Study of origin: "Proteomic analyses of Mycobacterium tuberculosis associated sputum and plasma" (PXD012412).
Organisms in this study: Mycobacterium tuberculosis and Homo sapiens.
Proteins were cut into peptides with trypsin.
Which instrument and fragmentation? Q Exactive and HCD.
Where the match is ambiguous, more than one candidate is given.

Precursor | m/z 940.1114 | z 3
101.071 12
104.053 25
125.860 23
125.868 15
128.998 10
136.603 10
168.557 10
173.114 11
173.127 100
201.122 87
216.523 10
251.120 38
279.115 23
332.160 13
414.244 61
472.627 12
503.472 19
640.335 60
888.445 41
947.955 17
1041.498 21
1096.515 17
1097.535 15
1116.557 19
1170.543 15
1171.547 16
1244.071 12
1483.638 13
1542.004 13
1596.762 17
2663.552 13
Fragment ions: 414.244 = y4+ | 640.335 = y6+ +PE | 888.445 = y8+ +FT | 1116.557 = y10+ +LD | 1596.762 = y14+ | 947.955 = y17++ +GQL | 1170.543 = y20++ +MQW | 1244.071 = y21++ +F | 201.122 = b2+ +SL | 332.160 = b3+ +M | 1096.515 = y19-NH3++ | 173.127 = a2+ | 251.120 = int(MF-CO) | 279.115 = int(MF) | 101.071 = immonium Q | 104.053 = immonium M
Shortlist:
1. SLMFMQWGQLLDHDLDFTPEPAAR - 90%
Elemental formula: C127H188N32O37S2
Share of listed intensity explained: 72%
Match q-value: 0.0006
Source protein: Myeloperoxidase (MPO, P05164)
Protein positions: 249-272
Species: Homo sapiens
Observed mass: 2817.312 Da
Order not shown by the fragments: S1-L2, M5-W7, G8-L10, L11-D14, L15-D16, F17-T18, P19-E20, P21-R24